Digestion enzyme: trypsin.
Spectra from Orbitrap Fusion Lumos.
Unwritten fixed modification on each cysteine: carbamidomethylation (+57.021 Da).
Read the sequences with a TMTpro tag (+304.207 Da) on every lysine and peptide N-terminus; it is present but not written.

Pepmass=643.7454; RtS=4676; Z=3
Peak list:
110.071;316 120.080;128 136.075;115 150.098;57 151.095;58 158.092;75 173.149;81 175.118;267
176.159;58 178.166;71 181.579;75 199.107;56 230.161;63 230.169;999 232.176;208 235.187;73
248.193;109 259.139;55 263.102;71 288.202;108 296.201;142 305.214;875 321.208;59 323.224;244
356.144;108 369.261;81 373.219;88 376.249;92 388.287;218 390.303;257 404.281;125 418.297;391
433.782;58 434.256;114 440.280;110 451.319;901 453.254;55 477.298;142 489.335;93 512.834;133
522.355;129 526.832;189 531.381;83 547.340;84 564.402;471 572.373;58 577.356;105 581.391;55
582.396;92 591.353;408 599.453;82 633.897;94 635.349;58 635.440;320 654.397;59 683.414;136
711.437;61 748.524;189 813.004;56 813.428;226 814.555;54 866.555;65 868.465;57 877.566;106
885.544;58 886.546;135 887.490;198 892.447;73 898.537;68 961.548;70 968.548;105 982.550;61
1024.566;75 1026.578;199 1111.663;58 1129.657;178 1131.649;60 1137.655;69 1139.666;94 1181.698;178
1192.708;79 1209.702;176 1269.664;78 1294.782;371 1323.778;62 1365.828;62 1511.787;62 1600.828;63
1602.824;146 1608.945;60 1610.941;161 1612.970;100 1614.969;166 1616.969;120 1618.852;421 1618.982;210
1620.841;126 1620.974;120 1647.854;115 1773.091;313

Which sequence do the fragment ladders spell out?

Precursor neutral mass is 1928.214 Da (m/z 643.7454, charge state 3+).

y ladder from the C-terminus, baseline water + proton = 19.018:
y1 451.319: +432.301 = K(+304.21)
y2 564.402: +113.083 = L/I
y3 635.440: +71.038 = A
y4 748.524: +113.084 = L/I
y5 877.566: +129.042 = E
y? 1192.708: +315.142 = a gap that this step does not resolve
Subtracting the last y ion from MH+: 736.51 = K(+304.21) with the terminal +304.21

b series, N-terminal residue first, counted from a proton (1.007):
b2 866.555: +865.548 = a gap consistent with E + K(+304.21), after taking off the terminal +304.21
b? 1181.698: +315.143 = a gap that this step does not resolve
b? 1294.782: +113.084 = L/I
b? 1365.828: +71.046 = A
MH+ - H2O - last b ion: 545.38 = a gap consistent with K(+304.21) + L/I

Joining the ladders at b 866.555 and y 1192.708: 129.03 = E
Joining the ladders at b 866.555 and y 877.566: 186.11 = a gap consistent with S + V

What the steps support is KE{186.11}ELALK; they leave the rest open. I and L are not distinguished.

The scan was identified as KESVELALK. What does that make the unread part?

SV weighs 186.100, for the gap of 186.11.
Whole peptide: calculated 1928.213 Da, measured 1928.214.

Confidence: 0.99
Peak labels: [(451.32, "y1"), (564.40, "y2"), (635.44, "y3"), (748.52, "y4"), (877.57, "y5"), (1192.71, "y8"), (369.26, "b1^2"), (866.56, "b2"), (433.78, "b2^2"), (477.30, "b3^2"), (526.83, "b4^2"), (1181.70, "b5"), (591.35, "b5^2"), (1294.78, "b6"), (1365.83, "b7"), (683.41, "b7^2"), (305.21, "tag ion")]